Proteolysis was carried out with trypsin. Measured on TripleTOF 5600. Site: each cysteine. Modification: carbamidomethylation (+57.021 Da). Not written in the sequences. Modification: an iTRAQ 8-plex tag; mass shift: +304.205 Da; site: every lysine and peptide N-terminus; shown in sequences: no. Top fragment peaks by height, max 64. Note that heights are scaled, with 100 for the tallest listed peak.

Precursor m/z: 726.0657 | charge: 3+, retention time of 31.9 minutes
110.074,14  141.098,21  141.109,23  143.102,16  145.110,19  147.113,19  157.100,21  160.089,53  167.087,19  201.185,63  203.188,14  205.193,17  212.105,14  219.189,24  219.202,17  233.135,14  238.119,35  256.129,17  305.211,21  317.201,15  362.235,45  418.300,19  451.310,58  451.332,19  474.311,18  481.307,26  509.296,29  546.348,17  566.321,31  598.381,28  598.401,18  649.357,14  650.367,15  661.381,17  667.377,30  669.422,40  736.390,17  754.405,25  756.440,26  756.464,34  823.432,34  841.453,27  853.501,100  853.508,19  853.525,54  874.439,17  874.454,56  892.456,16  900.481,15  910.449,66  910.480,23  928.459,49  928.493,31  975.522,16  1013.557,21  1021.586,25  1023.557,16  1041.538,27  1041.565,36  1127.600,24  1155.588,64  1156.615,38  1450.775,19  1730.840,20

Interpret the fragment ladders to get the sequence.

For the precursor at m/z 726.0657 in charge state 3+, the neutral mass is 2175.175 Da.

y series | from C-terminus | start H2O + H+ (19.018):
y1 451.310: +432.292 = K(+304.21)
y2 598.381: +147.071 = F
y3 669.422: +71.041 = A
y4 756.464: +87.042 = S
y5 853.508: +97.044 = P
y7 1021.586: +168.078 = a gap, perhaps A + P
Step from the last y ion to MH+: 1154.60 = an unresolved gap

b ladder, starting at 1.007 for a proton, read from the N-terminus:
b1 362.235: +361.228 = G with the terminal +304.21
b2 509.296: +147.061 = F
b3 566.321: +57.025 = G
b4 667.377: +101.056 = T
b5 754.405: +87.028 = S
b7 928.459: +174.054 = perhaps S + S
b9 1155.588: +227.129 = a gap, perhaps A + R, or L/I + N, or Q + V

Result: GFGTS<gap 174.054><gap 227.129><gap 168.078>PSAFK, incomplete where a mass is shown.

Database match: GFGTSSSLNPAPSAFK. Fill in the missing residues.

The gap of 174.054 is SS, calculated 174.064.
The gap of 227.129 is LN, calculated 227.127.
The gap of 168.078 is PA, calculated 168.090.
The whole peptide comes to 2175.179 Da, against 2175.175 measured.

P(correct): 0.99
Identified fragments:
ion	m/z
internal APS-H2O	238.119
internal APS	256.129
cleaved tag	305.211
b1+	362.235
y1+	451.310
a2+	481.307
b2+	509.296
b3+	566.321
y2+	598.381
b4-H2O+	649.357
b4+	667.377
y3+	669.422
b5-H2O+	736.390
b5+	754.405
y4+	756.464
b6-H2O+	823.432
y5+	853.508
b7-H2O+	910.449
b7+	928.459
a8+	1013.557
y7+	1021.586
b8-H2O+	1023.557
b8+	1041.565
a9+	1127.600
b9+	1155.588